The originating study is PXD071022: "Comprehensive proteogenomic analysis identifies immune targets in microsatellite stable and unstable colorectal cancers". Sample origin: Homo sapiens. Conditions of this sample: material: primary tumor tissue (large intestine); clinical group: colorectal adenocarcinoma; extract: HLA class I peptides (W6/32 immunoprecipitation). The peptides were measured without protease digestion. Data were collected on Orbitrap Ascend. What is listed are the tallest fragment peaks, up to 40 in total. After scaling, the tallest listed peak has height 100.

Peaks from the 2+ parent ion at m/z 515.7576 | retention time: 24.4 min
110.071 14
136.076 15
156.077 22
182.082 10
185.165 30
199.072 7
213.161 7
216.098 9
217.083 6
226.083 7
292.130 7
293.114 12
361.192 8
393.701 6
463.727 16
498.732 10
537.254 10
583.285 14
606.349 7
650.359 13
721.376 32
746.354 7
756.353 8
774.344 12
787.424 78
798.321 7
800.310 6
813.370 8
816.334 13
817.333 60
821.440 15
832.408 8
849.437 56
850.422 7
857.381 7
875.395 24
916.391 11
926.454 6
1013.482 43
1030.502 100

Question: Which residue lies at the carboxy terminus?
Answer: That is tyrosine (Y).

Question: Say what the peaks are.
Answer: y1 +Y at 182.082, y5 at 650.359, y6 +H at 787.424, b4 at 537.254, b6 +IA at 721.376, b6 2+ at 361.192, b7 +Q at 849.437, y2-H2O at 292.130, y2-NH3 at 293.114, b2-H2O at 226.083, b7-NH3 at 832.408, a2 at 216.098, a7 at 821.440, prec at 1030.502, Imm-H at 110.071, Imm-Y at 136.076

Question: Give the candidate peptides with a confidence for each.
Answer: NEHRIAQY (99%)

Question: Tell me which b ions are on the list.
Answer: b4, b6 and b7.

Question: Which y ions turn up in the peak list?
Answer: y1, y5 and y6.

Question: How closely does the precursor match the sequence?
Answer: m/z calculated: 515.7569. Resulting error: +1.4 ppm.